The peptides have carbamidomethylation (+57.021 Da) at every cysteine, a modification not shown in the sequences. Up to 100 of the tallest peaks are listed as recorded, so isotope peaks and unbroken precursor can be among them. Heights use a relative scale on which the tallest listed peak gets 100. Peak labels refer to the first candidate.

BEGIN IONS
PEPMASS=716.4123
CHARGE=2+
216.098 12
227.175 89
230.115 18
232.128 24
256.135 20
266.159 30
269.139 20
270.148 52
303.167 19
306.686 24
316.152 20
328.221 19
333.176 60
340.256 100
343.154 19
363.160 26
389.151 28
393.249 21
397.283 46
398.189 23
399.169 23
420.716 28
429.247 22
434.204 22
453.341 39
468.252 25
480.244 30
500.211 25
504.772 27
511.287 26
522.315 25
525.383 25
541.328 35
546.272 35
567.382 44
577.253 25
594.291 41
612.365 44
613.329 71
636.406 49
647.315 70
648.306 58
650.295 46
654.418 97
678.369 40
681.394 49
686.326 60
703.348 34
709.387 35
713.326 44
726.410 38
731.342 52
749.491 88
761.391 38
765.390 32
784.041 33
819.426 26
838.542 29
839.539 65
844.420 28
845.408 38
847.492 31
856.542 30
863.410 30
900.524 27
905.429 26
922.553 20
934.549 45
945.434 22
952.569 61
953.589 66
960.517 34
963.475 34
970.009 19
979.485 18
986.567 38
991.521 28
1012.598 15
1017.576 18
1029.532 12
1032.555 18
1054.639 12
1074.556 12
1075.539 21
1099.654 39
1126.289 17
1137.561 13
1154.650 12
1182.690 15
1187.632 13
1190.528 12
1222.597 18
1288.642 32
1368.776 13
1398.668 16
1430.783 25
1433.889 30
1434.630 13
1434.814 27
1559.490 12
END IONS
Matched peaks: 232.13 [y2 +NV], 333.18 [y3 +T], 480.24 [y4 +F], 594.29 [y5 +N], 979.49 [y10], 227.18 [b2 +IL], 340.26 [b3 +I], 453.34 [b4 +I], 567.38 [b6 +GG], 654.42 [b7 +S], 838.54 [b9 +IA], 952.57 [b10 +N], 1099.65 [b11 +F], 316.15 [y3-NH3], 577.25 [y5-NH3], 647.32 [y6-H2O], 648.31 [y6-NH3], 761.39 [y7-NH3], 905.43 [y9-NH3], 1074.56 [y11-H2O], 1075.54 [y11-NH3], 1187.63 [y12-H2O], 636.41 [b7-H2O], 749.49 [b8-H2O], 1182.69 [b12-H2O], 397.28 [internal LIIG], 434.20 [internal ANFT]
Sequence: ILIIGGSIANFTNV
Conf.: 0.99
Chemical formula: C66H110N16O19 | Calculated mass: 1430.8133 Da | Error: -2.3 ppm | Intensity explained: 36% | Bond coverage: 9 of 13 | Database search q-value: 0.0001 | Cleavage: one end was not made by the enzyme

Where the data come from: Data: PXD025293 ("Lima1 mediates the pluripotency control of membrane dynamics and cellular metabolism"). Species: Mus musculus. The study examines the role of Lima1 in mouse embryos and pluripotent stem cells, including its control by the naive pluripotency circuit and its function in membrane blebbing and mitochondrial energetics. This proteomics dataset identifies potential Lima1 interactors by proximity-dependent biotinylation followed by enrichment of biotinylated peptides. The enzyme used for digestion was trypsin. Run on timsTOF Pro. Fragment m/z values are singly charged equivalents where a charge could be assigned, and as recorded otherwise.